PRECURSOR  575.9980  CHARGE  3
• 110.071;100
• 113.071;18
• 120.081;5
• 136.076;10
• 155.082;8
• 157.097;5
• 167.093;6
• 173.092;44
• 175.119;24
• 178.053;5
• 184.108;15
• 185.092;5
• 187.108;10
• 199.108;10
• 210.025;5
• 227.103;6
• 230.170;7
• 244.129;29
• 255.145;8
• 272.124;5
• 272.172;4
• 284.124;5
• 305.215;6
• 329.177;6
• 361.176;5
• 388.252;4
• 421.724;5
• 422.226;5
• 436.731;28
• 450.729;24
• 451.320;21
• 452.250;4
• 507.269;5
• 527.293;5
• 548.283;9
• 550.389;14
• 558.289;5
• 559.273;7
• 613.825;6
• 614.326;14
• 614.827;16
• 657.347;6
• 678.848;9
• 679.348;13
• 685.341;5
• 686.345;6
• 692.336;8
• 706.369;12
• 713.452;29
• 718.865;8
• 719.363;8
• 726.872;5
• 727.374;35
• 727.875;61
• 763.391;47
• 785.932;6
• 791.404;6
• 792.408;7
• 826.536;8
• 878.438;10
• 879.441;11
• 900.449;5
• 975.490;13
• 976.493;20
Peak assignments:
451.320 → y1+
550.389 → y2+
713.452 → y3+
826.536 → y4+
706.369 → b4+
763.391 → b5+
900.449 → b6+
450.729 → b6++
507.269 → b7++
110.071 → H immonium
136.076 → Y immonium
305.215 → whole tag
Leading candidate: (+304.21)-GSQEGHIYVK(+304.21) (almost certain)
Modified residues: a TMTpro tag on the N-terminus and a TMTpro tag on K10 | Chemical formula: C65[13C]14H126N16[15N]4O22 | Theoretical neutral mass: 1724.9707 Da | Error: +0.9 ppm | Matched intensity: 33% | Bonds covered: 6 of 9 | Protein: Opalin (Opalin, Q7M750) | Organism: Mus musculus | Order not fixed by the main ion series: G1-E4
Probable co-eluting peptide: (+304.21)-M(+15.99)C(+57.02)HPSVDGFTPR (3+, m/z 575.28): y1+ 175.119, y2+ 272.172, y6+ 692.336, y7+ 791.404, y8+ 878.438, y9+ 975.490

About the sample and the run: The study covers Acyrthosiphon pisum and Mus musculus. Recorded for this sample: material: tissue membrane protein fraction (pooled TMT mix of six tissues); tmt channels: kidney, heart, brain, liver, brown adipose tissue, white adipose tissue (2 replicates each), tissue mixture; extract: SDC-ACE enriched de-palmitoylated peptides; method: TMTpro labelling, high pH RP fractionation, Orbitrap Exploris 480, HCD; fraction: high pH fraction 04. The digest was prepared with trypsin. Fragmented by HCD.